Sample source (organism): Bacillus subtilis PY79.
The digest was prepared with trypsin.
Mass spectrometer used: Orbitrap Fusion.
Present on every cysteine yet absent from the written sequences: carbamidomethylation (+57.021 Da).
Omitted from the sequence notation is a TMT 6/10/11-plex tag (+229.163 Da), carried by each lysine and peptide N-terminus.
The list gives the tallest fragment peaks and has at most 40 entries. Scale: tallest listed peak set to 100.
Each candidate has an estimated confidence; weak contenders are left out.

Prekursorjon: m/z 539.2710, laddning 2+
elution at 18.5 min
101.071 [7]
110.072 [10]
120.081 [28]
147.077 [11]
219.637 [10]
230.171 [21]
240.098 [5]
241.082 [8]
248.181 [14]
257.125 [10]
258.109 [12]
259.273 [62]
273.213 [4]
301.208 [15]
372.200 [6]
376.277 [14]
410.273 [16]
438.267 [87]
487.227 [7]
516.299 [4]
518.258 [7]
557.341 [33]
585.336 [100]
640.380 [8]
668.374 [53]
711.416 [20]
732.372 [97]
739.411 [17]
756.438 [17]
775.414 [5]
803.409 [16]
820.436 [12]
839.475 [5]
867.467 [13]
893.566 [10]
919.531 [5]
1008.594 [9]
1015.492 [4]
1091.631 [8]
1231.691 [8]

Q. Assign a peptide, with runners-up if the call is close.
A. AHFM(+15.99)AQQ
Reliability: 99%

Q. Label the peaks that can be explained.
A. 147.077: y1, 301.208: b1, 438.267: b2, 585.336: b3, 732.372: b4, 803.409: b5, 257.125: y2-H2O, 258.109: y2-NH3, 668.374: b4-CH4SO, 739.411: b5-CH4SO, 867.467: b6-CH4SO, 273.213: a1, 410.273: a2, 557.341: a3, 775.414: a5, 101.071: Q immonium, 110.072: H immonium, 120.081: F immonium, 230.171: intact tag

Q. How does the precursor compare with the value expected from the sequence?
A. The computed m/z is 539.2711; the error is therefore -0.1 ppm.

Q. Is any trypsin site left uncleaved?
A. No missed sites.